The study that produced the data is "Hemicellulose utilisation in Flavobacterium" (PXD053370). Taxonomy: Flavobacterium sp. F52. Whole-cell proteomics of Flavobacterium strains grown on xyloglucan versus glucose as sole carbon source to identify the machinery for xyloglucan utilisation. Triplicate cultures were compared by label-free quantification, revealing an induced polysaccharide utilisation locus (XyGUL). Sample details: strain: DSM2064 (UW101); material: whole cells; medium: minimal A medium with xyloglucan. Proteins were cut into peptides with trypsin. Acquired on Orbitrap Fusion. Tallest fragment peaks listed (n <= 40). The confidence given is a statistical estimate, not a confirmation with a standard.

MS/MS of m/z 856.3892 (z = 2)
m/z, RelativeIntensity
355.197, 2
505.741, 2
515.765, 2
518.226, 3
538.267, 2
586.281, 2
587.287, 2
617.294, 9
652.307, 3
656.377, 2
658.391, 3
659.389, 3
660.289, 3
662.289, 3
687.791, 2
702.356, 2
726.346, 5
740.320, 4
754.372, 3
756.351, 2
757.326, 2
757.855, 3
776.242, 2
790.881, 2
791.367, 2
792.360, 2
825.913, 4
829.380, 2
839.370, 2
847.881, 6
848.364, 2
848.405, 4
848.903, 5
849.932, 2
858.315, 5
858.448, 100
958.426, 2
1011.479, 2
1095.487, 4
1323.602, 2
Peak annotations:
ion	m/z
y4	538.267
y6 +QY	829.380
y7 +E	958.426
y8 +H	1095.487
y10 +EV	1323.602
y10^2	662.289
y11^2 +K	726.346
y12^2 +E	790.881
b4	518.226
b5 +V	617.294
precursor-17^2	847.881
Peptide candidates:
  MEKEVHEQYEYAR (confidence 99%)
Modified residues: none; Calculated mass: 1710.7672 Da; Intensity explained: 19%; Cleavages seen: 8 of 12